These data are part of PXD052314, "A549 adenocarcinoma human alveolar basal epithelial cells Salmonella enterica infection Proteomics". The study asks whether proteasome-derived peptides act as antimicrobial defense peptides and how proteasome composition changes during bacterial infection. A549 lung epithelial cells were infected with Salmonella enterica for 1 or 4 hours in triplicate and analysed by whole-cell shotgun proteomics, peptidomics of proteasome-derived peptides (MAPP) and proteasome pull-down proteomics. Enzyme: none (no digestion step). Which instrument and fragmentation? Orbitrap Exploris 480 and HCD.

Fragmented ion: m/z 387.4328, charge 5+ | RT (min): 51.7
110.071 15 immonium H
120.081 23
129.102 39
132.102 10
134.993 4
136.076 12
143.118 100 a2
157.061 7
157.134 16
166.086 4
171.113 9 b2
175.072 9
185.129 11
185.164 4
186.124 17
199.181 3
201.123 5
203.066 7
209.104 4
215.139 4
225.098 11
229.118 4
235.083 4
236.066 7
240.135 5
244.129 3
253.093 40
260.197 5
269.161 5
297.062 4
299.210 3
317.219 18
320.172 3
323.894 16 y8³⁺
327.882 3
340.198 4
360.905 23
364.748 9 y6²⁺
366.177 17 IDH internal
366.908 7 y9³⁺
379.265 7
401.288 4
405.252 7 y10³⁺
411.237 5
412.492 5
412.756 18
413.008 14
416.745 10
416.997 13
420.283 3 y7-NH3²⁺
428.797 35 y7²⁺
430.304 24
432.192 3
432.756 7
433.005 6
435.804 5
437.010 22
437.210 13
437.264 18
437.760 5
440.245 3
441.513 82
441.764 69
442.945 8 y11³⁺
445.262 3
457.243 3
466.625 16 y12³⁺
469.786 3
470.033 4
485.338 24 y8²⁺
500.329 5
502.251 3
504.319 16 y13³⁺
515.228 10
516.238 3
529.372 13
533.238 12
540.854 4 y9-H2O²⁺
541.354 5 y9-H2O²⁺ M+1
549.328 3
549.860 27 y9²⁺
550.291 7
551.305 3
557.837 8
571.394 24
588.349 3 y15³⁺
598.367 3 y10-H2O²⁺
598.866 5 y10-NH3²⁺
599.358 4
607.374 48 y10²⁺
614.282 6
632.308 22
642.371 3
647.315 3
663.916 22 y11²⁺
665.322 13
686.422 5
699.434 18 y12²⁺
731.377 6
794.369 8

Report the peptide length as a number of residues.
17 amino acid residues.

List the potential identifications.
{"GIDHLALDEIKKRGIRV": "high, 99%"}

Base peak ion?
The ion a2 accounts for m/z 143.118: the first 2 residues (GI), charge 1+, minus CO.

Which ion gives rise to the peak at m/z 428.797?
The ion observed at m/z 428.797 is y7²⁺. It represents the last 7 residues (KKRGIRV), charge 2+.

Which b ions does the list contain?
b2.